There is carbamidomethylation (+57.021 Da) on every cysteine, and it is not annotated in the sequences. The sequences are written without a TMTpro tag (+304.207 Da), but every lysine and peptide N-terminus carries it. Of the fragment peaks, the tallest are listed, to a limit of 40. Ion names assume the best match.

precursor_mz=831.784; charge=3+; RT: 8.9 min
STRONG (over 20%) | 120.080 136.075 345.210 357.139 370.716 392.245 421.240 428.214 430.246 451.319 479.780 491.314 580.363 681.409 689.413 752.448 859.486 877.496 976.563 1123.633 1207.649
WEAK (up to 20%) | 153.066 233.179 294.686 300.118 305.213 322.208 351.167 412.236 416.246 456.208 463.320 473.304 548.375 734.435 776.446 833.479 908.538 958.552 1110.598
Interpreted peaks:
ion	m/z
y1 +K	451.319
y2 +E	580.363
y3 +T	681.409
y4 +A	752.448
y6 +GV	908.538
y8 +SD	1110.598
y9 +P	1207.649
b1 +S	392.245
b2 +V	491.314
b4 +PT	689.413
b5 +S	776.446
b6 +T	877.496
b7 +V	976.563
b8 +F	1123.633
y4-18	734.435
b2-18	473.304
b6-18	859.486
b7-18	958.552
a2	463.320
internal PSD	300.118
internal PSDG	357.139
internal PSDGV	456.208
imm. F	120.080
imm. Y	136.075
cleaved tag	305.213
First choice: SVPTSTVFYPSDGVATEK (99%)
Elemental formula: C100[13C]14H179N21[15N]4O36 | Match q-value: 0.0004 | From protein: Transketolase (TKT, P29401) | Neutral mass: 2492.330 Da | Order taken from the database: P3-T4, S11-D12, G13-V14

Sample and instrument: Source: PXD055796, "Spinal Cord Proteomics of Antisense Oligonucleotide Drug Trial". The biological material was derived from Homo sapiens. The sample: run type: fraction series; material: spinal cord tissue; extract: high-pH reversed-phase peptide fraction; fraction: 86. The protease used was trypsin. Run on Orbitrap Astral, fragmented with HCD.